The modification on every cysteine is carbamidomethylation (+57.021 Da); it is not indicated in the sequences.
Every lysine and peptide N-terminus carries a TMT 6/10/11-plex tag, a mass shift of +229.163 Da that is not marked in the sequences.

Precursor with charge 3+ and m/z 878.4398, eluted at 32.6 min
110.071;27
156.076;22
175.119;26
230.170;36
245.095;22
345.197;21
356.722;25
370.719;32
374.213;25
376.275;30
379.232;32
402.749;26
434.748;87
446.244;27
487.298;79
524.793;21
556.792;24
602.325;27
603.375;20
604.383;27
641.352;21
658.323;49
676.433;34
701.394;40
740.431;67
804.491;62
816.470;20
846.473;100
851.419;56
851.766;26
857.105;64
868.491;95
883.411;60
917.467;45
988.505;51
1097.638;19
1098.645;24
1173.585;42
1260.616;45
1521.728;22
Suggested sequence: IM[+15.9949]IHQPM[+15.9949]GGFSGQATDVDIQAR, probability 99%
Theoretical neutral mass: 2632.2940 Da
Matched intensity: 65%
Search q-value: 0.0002
Precursor neutral mass: 2632.298 Da
Order not fixed by the main ion series: I1-I3, P6-M7, G8-F10, G12-Q13, T15-D16, Q20-A21
Marked peaks:
868.491: b5
434.748: b5²⁺
487.298: y4
740.431: b4
857.105: precursor-CH4SO³⁺
804.491: b5-CH4SO
883.411: y17²⁺
988.505: y9
1260.616: y12
917.467: y8
1173.585: y11
701.394: y6
230.170: cleaved tag
676.433: b4-CH4SO
370.719: b4²⁺
110.071: H immonium
602.325: y5
175.119: y1
374.213: y3
556.792: b7²⁺
245.095: internal PM[+15.9949]
1521.728: y15
603.375: b3
Likely interfering peptide: DTPDAPIPDEVK, charge 2, m/z 877.98; its peaks: y1 376.275, b2 446.244, y3 604.383, b4 658.323, y5 816.470, y8 1097.638

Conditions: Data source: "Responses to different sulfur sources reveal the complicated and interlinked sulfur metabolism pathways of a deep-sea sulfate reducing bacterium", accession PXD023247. The sample was obtained from Oceanidesulfovibrio marinus. Sample details: run type: fraction series; strain: CS1; material: cells. Proteins were proteolysed with trypsin. Acquisition details: instrument Q Exactive Plus, fragmentation HCD.